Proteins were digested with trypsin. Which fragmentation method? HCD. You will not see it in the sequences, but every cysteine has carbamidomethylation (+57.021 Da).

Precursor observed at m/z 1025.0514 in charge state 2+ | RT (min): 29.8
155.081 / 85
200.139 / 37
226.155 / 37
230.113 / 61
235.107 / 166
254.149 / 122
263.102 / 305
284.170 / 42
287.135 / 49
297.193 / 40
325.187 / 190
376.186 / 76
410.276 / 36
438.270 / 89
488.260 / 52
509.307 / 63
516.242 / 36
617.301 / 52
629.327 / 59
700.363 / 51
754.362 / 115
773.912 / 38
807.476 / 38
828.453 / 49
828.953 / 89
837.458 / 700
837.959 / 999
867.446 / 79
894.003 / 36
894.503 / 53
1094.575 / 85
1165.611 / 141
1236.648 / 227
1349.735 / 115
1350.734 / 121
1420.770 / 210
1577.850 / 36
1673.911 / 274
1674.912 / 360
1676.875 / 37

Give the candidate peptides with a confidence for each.
DFIPGVAIAANIIHEGFHK
ID confidence: 0.99

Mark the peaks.
284.170	y(2)
488.260	y(4)
617.301	y(5)
754.362	y(6)
867.446	y(7)
1094.575	y(9)
1165.611	y(10)
1236.648	y(11)
1349.735	y(12)
1420.770	y(13)
1673.911	y(16)
837.458	y(16) 2+
894.003	y(17) 2+
263.102	b(2)
376.186	b(3)
629.327	b(6)
700.363	b(7)
828.453	y(16)-H2O 2+
828.953	y(16)-NH3 2+
235.107	a(2)
155.081	PG internal
254.149	PGV internal
325.187	PGVA internal
438.270	PGVAI internal
509.307	PGVAIA internal
837.959	y(16) 2+ isotope
894.503	y(17) 2+ isotope
1350.734	y(12) isotope
1674.912	y(16) isotope

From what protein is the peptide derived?
Toll-like receptor 4 (TLR4, O00206), residues 711 to 729.

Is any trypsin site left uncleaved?
None were missed.

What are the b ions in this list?
b2, b3, b6 and b7.

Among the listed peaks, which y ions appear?
y2, y4, y5, y6, y7, y9, y10, y11, y12, y13, y16 and y17.